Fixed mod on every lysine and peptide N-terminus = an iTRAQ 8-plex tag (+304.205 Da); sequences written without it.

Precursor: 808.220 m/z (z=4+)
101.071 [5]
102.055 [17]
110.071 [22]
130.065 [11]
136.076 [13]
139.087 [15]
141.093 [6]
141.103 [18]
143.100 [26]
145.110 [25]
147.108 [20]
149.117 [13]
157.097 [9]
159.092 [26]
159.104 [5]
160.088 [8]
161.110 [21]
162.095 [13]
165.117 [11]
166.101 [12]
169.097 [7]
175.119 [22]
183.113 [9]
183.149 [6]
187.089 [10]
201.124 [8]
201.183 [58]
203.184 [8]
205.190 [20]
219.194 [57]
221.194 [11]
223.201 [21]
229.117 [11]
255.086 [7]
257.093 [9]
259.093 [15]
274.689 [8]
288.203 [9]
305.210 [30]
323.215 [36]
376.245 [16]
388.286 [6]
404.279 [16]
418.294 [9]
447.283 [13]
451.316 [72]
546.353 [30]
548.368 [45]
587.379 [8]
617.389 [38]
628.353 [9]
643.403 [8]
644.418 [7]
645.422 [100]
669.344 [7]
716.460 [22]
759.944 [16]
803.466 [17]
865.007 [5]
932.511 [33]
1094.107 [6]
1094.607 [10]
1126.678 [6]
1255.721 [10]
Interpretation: AAVAWEPGKPLSIEEVEVAPPK - 0.99
Formula: C128[13C]21H241N34[15N]3O41; Backbone bonds with an ion: 13 of 21; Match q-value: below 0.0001; Taxon: Acanthochromis polyacanthus; Observed mass: 3228.851 Da
Ion assignments:
- 102.055: Imm-E
- 141.103: int AP-CO
- 159.092: Imm-W
- 169.097: int AP
- 183.113: int LS-H2O
- 201.124: int LS
- 229.117: int EV
- 259.093: int EE
- 274.689: y2 2+
- 305.210: tag ion
- 323.215: y3 2+
- 376.245: b1
- 447.283: b2
- 451.316: y1
- 546.353: b3
- 548.368: y2
- 587.379: int PGK
- 617.389: b4
- 645.422: y3
- 669.344: int PLSIEE
- 716.460: y4
- 759.944: b9 2+
- 803.466: b5
- 865.007: b11 2+
- 932.511: b6
- 1094.107: b15 2+
- 1094.607: b15 2+ isotope

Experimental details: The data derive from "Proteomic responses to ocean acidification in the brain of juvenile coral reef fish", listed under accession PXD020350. The sample was prepared from Acanthochromis polyacanthus. Sample conditions: material: whole brain; time: juvenile, 5 weeks old; extract: protein, tryptic peptides, SCX fractionated; mixed channels: control and elevated CO2 (short-term, long-term, inter-generational) for sensitive and tolerant parental phenotypes. Enzymatic digestion was performed using trypsin. Instrument of acquisition: Q Exactive HF.